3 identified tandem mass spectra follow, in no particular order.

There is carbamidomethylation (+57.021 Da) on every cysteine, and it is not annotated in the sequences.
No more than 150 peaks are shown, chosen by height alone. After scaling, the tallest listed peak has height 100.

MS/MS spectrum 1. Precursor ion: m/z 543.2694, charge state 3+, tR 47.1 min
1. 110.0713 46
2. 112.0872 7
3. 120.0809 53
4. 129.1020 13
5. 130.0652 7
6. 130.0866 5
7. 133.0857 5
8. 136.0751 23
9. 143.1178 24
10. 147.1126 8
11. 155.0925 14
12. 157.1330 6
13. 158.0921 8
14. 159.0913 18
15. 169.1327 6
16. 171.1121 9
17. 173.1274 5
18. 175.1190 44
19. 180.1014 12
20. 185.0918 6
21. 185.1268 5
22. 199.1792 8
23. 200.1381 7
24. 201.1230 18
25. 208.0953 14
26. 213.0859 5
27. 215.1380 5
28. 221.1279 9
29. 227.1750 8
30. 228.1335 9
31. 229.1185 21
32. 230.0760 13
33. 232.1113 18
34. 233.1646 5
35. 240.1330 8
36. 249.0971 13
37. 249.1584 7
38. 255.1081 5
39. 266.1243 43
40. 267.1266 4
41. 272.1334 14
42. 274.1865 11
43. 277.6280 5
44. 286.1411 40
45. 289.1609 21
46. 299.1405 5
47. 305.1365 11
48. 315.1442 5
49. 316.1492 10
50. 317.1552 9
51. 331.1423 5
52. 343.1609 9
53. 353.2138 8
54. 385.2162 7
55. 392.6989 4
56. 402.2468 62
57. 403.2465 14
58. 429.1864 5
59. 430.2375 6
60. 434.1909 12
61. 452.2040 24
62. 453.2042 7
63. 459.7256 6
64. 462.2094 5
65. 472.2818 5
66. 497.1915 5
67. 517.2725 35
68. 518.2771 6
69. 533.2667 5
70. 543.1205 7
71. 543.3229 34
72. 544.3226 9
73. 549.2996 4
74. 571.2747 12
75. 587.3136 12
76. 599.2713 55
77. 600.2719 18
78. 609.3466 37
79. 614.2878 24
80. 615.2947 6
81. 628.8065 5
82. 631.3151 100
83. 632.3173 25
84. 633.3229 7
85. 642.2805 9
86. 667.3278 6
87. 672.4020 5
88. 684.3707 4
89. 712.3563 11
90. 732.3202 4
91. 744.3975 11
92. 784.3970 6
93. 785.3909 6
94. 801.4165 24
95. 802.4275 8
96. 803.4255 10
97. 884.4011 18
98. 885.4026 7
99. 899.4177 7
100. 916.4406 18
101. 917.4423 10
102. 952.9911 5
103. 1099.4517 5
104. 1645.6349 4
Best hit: HQWFIDGLNDINR
Certainty: high, 99%
Alternatives: n/a
Formula: C73H106N22O21
Matched intensity: 67%
Cleavages seen: 11 of 12
Assignments: 110.0713 imm H, 112.0872 imm R-NH3, 120.0809 imm F, 143.1178 internal GL-CO, 158.0921 y1-NH3, 159.0913 imm W, 171.1121 internal GL, 175.1190 y1, 200.1381 internal LN-CO, 201.1230 internal ID-CO, 228.1335 internal LN, 229.1185 internal ID, 230.0760 internal ND, 249.0971 b2-NH3, 266.1243 b2, 267.1266 b2 isotope, 272.1334 y2-NH3, 286.1411 internal IDG, 289.1609 y2, 315.1442 internal QW, 343.1609 internal LND, 385.2162 y3-NH3, 392.6989 y7-NH3 2+, 402.2468 y3, 403.2465 y3 isotope, 434.1909 b3-H2O, 452.2040 b3, 453.2042 b3 isotope, 462.2094 internal QWF, 517.2725 y4, 518.2771 y4 isotope, 571.2747 a4, 599.2713 b4, 600.2719 b4 isotope, 614.2878 y5-NH3, 615.2947 y5-NH3 isotope, 631.3151 y5, 632.3173 y5 isotope, 633.3229 y5 2nd isotope, 712.3563 b5, 744.3975 y6, 784.3970 y7-NH3, 801.4165 y7, 884.4011 b7, 885.4026 b7 isotope, 899.4177 y8-NH3, 916.4406 y8, 917.4423 y8 isotope

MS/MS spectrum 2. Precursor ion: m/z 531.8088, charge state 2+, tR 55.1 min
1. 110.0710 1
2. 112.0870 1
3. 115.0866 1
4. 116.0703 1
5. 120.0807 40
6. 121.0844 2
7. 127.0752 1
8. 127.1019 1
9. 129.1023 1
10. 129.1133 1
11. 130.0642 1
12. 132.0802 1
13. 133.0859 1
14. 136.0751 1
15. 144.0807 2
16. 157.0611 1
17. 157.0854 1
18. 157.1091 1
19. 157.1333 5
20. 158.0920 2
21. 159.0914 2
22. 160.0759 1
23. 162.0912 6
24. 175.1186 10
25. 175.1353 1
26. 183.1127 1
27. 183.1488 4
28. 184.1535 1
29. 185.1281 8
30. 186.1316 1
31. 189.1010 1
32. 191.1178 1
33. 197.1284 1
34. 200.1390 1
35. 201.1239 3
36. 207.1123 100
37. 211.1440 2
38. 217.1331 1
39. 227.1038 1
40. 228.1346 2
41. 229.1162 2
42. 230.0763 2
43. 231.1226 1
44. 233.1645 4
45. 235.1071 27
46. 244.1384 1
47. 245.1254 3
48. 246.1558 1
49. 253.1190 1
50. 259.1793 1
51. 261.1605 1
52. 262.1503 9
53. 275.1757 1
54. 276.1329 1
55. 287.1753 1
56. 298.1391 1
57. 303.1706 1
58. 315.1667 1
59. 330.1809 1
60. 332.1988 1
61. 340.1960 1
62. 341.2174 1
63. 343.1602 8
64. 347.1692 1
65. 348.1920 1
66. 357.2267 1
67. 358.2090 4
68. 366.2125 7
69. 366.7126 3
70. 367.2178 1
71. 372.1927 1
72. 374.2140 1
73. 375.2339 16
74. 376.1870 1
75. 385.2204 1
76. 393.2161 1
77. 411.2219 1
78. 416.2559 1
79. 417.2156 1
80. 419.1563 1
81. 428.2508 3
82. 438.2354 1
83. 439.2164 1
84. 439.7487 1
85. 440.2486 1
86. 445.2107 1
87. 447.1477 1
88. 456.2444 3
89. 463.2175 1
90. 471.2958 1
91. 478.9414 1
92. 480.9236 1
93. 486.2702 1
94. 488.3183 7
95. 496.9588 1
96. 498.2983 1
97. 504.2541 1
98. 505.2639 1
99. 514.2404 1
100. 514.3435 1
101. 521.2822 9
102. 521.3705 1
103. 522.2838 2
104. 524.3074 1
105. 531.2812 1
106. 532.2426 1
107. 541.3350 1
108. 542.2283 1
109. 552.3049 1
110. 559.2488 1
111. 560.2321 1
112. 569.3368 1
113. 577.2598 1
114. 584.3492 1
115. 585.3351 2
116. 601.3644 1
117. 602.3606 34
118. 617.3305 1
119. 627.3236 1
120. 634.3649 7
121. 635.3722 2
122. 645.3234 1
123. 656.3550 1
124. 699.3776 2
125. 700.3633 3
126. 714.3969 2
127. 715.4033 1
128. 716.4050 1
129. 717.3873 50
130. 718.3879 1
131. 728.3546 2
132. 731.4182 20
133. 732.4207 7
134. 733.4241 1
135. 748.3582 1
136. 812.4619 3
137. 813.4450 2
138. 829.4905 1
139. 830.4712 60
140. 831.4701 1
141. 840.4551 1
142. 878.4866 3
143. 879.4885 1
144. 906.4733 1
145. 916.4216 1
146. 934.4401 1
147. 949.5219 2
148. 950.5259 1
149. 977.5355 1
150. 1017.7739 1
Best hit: LAFPLFQAR
Certainty: high, 99%
Alternatives: n/a
Formula: C52H79N13O11
Matched intensity: 26%
Cleavages seen: 8 of 8
Assignments: 112.0870 imm R-NH3, 120.0807 imm F, 121.0844 imm F isotope, 129.1133 imm R, 157.1091 y1-H2O, 157.1333 a2, 158.0920 y1-NH3, 175.1186 y1, 185.1281 b2, 186.1316 b2 isotope, 246.1558 y2, 332.1988 b3, 347.1692 internal FQA, 358.2090 internal FPL, 366.2125 y6 2+, 366.7126 y6 2+ isotope, 367.2178 y6 2+ 2nd isotope, 374.2140 y3, 439.7487 y7 2+, 440.2486 y7 2+ isotope, 486.2702 internal PLFQ, 504.2541 y4-NH3, 521.2822 y4, 522.2838 y4 isotope, 634.3649 y5, 635.3722 y5 isotope, 714.3969 y6-NH3, 715.4033 y6-NH3 isotope, 731.4182 y6, 732.4207 y6 isotope, 733.4241 y6 2nd isotope, 878.4866 y7, 879.4885 y7 isotope, 949.5219 y8, 950.5259 y8 isotope

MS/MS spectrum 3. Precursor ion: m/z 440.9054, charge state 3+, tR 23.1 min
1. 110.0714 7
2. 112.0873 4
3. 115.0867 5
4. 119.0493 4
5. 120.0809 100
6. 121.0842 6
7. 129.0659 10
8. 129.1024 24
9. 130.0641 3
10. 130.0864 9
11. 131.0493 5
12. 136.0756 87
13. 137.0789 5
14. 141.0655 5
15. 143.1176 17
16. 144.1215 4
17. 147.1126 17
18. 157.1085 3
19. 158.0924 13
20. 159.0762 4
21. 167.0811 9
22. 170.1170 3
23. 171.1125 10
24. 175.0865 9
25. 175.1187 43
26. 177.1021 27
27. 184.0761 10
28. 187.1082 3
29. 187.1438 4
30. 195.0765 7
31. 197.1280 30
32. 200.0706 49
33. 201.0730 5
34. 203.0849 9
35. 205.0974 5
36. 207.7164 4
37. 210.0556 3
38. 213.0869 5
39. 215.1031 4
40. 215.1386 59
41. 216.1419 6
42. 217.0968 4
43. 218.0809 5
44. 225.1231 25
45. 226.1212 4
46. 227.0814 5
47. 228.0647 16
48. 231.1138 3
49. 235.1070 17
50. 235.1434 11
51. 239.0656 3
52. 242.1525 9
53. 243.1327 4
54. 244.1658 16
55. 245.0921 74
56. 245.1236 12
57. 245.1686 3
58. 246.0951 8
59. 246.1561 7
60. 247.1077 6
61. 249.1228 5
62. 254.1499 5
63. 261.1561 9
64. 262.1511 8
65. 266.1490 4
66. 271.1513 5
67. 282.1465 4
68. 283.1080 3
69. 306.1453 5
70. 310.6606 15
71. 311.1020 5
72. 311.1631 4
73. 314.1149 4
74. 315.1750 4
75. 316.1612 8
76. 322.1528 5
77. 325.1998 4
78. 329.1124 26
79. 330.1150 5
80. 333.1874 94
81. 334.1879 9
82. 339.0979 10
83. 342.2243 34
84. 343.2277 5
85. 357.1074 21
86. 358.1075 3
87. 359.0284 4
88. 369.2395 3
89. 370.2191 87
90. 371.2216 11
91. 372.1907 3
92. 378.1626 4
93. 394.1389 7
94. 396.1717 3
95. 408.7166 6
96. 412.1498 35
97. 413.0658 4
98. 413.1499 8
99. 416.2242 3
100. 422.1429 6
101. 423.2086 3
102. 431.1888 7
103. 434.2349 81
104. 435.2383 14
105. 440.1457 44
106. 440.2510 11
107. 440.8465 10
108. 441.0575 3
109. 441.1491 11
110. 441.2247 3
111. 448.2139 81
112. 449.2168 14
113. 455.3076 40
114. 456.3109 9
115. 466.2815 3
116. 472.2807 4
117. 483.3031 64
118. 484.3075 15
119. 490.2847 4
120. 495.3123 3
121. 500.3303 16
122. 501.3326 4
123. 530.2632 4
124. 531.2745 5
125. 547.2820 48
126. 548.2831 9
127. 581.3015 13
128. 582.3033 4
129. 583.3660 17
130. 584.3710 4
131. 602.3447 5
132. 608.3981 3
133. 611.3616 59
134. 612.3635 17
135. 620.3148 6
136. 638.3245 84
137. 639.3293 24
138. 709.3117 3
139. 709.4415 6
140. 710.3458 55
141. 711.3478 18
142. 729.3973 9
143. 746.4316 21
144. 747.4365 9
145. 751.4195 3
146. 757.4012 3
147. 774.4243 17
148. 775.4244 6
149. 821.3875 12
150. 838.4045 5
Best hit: RGGVIQYVDASR
Certainty: high, 99%
Alternatives: n/a
Formula: C56H93N19O18
Matched intensity: 44%
Cleavages seen: 9 of 11
Assignments: 112.0873 imm R-NH3, 136.0756 imm Y, 137.0789 imm Y isotope, 157.1085 y1-H2O, 158.0924 y1-NH3, 175.1187 y1, 177.1021 b4-NH3 2+, 242.1525 b5 2+, 245.1236 y2-NH3, 262.1511 y2, 271.1513 b3, 315.1750 y3-H2O, 316.1612 y3-NH3, 333.1874 y3, 334.1879 y3 isotope, 342.2243 a4, 343.2277 a4 isotope, 370.2191 b4, 371.2216 b4 isotope, 378.1626 internal YVD, 431.1888 y4-NH3, 448.2139 y4, 449.2168 y4 isotope, 455.3076 a5, 456.3109 a5 isotope, 466.2815 b5-NH3, 483.3031 b5, 484.3075 b5 isotope, 547.2820 y5, 548.2831 y5 isotope, 583.3660 a6, 584.3710 a6 isotope, 611.3616 b6, 612.3635 b6 isotope, 710.3458 y6, 711.3478 y6 isotope, 746.4316 a7, 747.4365 a7 isotope, 757.4012 b7-NH3, 774.4243 b7, 775.4244 b7 isotope, 838.4045 y7

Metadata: The proteins had been digested by trypsin. Which instrument and fragmentation? Q Exactive and HCD.